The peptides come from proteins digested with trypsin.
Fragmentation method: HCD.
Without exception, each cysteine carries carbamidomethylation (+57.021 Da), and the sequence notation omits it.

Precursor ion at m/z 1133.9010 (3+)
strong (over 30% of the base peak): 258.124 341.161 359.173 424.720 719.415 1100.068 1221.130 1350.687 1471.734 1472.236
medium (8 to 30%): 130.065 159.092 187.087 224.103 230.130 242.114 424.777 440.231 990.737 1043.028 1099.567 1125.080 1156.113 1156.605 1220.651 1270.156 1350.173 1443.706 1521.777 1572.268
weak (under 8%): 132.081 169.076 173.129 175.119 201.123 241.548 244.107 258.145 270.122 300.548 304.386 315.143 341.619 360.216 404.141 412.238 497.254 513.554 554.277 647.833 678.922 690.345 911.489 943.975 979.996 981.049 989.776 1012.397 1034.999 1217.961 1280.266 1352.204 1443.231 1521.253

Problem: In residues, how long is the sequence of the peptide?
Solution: 29 residues.

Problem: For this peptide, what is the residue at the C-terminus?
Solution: Residue: arginine (R).

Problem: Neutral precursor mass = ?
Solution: Taking the proton mass 1.00728 off the m/z and then multiplying by 3 gives 3398.681 Da.

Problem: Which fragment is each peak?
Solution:
  175.119 y1+
  719.415 y6+
  360.216 y6++
  690.345 y12++
  1043.028 y18++
  1099.567 y19++
  1156.113 y20++
  1220.651 y21++
  1270.156 y22++
  1350.173 y23++
  1443.231 y24++
  1471.734 y25++
  1521.253 y26++
  258.124 b2+
  359.173 b3+
  1443.706 b12+
  341.161 b3-H2O+
  440.231 b4-H2O+
  497.254 b5-H2O+
  230.130 a2+
  173.129 TV-CO internal
  201.123 TV internal
  244.107 GW internal
  258.145 TVG internal
  404.141 GWC internal
  159.092 imm. W
  1100.068 y19++ isotope
  1156.605 y20++ isotope
  1472.236 y25++ isotope

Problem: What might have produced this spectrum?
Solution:
  AWTVGWCVELLQAFFLVADDIMDSSLTRR: 99%

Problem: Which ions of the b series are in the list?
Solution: b2, b3 and b12.

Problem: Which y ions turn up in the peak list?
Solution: y1, y6, y12, y18, y19, y20, y21, y22, y23, y24, y25 and y26.

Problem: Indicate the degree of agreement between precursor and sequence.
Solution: The calculated m/z comes out at 1133.9003, for an error of +0.6 ppm.

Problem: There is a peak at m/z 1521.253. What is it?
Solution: That peak, m/z 1521.253, is y26++: the last 26 residues (VGWCVELLQAFFLVADDIMDSSLTRR), charge 2+.